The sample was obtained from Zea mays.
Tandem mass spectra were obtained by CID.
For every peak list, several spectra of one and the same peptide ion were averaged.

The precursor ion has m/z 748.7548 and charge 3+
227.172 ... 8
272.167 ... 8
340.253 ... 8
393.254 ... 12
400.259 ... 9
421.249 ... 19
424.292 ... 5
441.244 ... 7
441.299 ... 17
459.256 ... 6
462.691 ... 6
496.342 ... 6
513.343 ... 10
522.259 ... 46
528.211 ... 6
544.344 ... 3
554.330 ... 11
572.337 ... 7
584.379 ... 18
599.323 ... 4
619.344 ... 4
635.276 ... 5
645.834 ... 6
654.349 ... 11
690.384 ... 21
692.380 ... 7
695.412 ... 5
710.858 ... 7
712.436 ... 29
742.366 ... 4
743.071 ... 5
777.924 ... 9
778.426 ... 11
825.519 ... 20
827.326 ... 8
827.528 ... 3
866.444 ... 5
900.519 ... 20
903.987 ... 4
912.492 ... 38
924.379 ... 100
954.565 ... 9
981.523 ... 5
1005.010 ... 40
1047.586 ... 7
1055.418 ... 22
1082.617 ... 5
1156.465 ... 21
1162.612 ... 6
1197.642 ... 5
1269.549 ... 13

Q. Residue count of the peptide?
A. Peptide length = 20 residues.

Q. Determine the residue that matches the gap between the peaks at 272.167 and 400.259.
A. The spacing of 128.092 matches lysine (K), whose residue mass is 128.095.

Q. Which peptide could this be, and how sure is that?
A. AVLHPTAPLFDQELQALKPR (confidence 99%)

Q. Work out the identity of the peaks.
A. y2 = 272.17 | a4 = 393.25 | y3 = 400.26 | b4 = 421.25 | y4 = 513.34 | y5 = 584.38 | y10^2+ = 599.32 | b6 = 619.34 | b12^2+ = 645.83 | y17^3+ = 654.35 | b7 = 690.38 | y6-17 = 695.41 | y6 = 712.44 | precursor-17^3+ = 743.07 | y13^2+ = 777.92 | y13^2+ M+1 = 778.43 | y7 = 825.52 | b16^2+ = 866.44 | b9 = 900.52 | y16^2+ = 912.49 | y8 = 954.57 | b10 = 1047.59 | y9 = 1082.62 | b11 = 1162.61 | y10 = 1197.64